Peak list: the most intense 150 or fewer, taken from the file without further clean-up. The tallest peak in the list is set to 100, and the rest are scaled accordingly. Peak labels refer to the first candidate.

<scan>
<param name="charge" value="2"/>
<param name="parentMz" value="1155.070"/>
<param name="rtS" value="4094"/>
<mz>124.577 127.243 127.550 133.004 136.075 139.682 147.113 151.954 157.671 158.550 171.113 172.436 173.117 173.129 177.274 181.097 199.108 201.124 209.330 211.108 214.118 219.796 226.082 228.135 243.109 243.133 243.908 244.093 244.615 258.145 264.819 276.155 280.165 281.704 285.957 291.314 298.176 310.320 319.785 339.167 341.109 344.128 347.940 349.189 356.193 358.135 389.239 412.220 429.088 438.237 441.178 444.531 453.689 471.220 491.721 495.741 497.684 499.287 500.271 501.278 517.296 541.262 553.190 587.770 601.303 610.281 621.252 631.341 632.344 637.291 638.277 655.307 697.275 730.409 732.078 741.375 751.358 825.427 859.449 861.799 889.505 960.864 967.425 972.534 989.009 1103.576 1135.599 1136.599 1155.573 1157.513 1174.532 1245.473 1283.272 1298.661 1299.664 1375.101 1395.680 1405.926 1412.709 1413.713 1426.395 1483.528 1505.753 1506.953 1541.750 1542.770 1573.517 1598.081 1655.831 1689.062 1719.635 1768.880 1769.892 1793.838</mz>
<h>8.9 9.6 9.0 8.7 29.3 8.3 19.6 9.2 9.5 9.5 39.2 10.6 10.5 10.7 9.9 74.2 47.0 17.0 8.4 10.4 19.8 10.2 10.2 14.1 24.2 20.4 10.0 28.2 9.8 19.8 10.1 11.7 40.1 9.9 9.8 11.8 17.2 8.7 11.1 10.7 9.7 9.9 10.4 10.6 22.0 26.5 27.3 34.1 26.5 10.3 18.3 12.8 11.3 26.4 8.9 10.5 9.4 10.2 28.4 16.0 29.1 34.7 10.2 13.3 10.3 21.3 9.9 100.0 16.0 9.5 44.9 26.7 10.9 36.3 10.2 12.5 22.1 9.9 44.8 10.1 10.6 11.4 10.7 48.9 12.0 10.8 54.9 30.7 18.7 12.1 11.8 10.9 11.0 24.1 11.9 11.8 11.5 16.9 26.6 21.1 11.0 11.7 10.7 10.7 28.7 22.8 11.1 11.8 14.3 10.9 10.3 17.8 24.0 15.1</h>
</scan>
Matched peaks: 631.34 -> y5; 181.10 -> b2-H2O; 1135.60 -> y9; 972.53 -> y8; 199.11 -> b2; 638.28 -> b6-NH3; 859.45 -> y7; 280.17 -> b3-H2O; 171.11 -> a2; 730.41 -> y6; 541.26 -> b5; 412.22 -> b4; 1136.60 -> y9 13C; 136.08 -> immonium Y; 517.30 -> y4; 1541.75 -> y12; 500.27 -> y4-NH3; 244.09 -> int. NE; 389.24 -> y3; 655.31 -> b6; 1412.71 -> y11; 358.14 -> int. NEN; 471.22 -> int. NENL; 243.11 -> int. NQ; 1298.66 -> y10; 1769.89 -> y14 13C; 751.36 -> b7-NH3; 356.19 -> int. NQL; 1413.71 -> y11 13C; 243.13 -> int. LE; 214.12 -> int. VN; 258.15 -> y2-H2O; 147.11 -> y1; 441.18 -> int. NYY; 1768.88 -> y14; 298.18 -> b3; 201.12 -> int. TV; 632.34 -> y5 13C; 501.28 -> y4-NH3 13C; 228.14 -> int. NL; 1157.51 -> b10-NH3; 1299.66 -> y10 13C; 1174.53 -> b10; 276.16 -> y2; 1395.68 -> y11-NH3; 173.13 -> int. TV-CO; 226.08 -> int. NE-H2O; 499.29 -> y4-H2O; 637.29 -> b6-H2O
Proposed peptides:
- PTVNENLENYYLEVNQLEK (prob. 99%)
PTMs: none
Elemental formula: C102H157N25O36
Calculated mass: 2308.1223 Da
Bonds covered: 17 of 18
Measured neutral mass: 2308.125 Da

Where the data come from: Taxon: Homo sapiens. Conditions of this sample: clinical group: histologically normal; time: adult; material: esophagus; extract: basic reversed-phase peptide fractionation; method: basic reversed-phase fractionation, LTQ Orbitrap Elite; fraction: 10. Method used for fragmentation: HCD.